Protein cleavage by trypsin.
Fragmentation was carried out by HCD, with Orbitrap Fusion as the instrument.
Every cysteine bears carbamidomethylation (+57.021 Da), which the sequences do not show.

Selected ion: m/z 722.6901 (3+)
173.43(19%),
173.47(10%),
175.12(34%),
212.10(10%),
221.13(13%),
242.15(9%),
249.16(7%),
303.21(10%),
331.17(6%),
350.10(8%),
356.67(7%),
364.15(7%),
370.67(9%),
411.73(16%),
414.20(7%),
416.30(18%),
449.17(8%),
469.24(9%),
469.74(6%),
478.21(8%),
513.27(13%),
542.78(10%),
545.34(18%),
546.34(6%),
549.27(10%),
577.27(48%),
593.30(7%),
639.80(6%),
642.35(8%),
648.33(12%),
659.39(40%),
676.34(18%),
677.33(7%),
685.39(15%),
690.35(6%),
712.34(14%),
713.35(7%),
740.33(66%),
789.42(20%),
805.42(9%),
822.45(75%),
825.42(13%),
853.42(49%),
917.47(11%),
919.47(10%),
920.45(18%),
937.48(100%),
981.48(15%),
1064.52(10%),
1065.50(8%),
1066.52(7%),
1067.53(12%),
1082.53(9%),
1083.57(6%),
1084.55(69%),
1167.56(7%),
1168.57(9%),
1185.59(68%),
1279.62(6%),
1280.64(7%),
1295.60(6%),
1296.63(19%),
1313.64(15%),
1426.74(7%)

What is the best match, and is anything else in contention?
KSDM(+15.99)VYLQTFDYNELKR [high]

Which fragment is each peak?
175.12 is y1, 242.15 is internal-LQ, 303.21 is y2, 331.17 is b3, 350.10 is internal-SDM(+15.99), 364.15 is internal-TFD, 370.67 is b6^2, 411.73 is y6^2, 414.20 is b4-CH4SO, 416.30 is y3, 449.17 is internal-SDM(+15.99)V, 469.24 is y7^2, 513.27 is b5-CH4SO, 542.78 is y8^2, 545.34 is y4, 549.27 is a5, 577.27 is b5, 593.30 is y9^2, 642.35 is y5-NH3, 648.33 is y10-H2O^2, 659.39 is y5, 712.34 is a6, 740.33 is b6, 789.42 is b7-CH4SO, 805.42 is y6-NH3, 822.45 is y6, 825.42 is a7, 853.42 is b7, 919.47 is y7-H2O, 920.45 is y7-NH3, 937.48 is y7, 981.48 is b8, 1064.52 is b9-H2O, 1065.50 is b9-NH3, 1067.53 is y8-NH3, 1082.53 is b9, 1084.55 is y8, 1168.57 is y9-NH3, 1185.59 is y9, 1296.63 is y10-NH3, 1313.64 is y10, 1426.74 is y11

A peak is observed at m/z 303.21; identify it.
m/z 303.21 is assigned as y2, that is, the last 2 residues (KR), charge 1+.

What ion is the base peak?
Peak m/z 937.48 -> y7: the last 7 residues (DYNELKR), charge 1+.

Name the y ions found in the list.
y1, y2, y3, y4, y5, y6, y7, y8, y9, y10 and y11.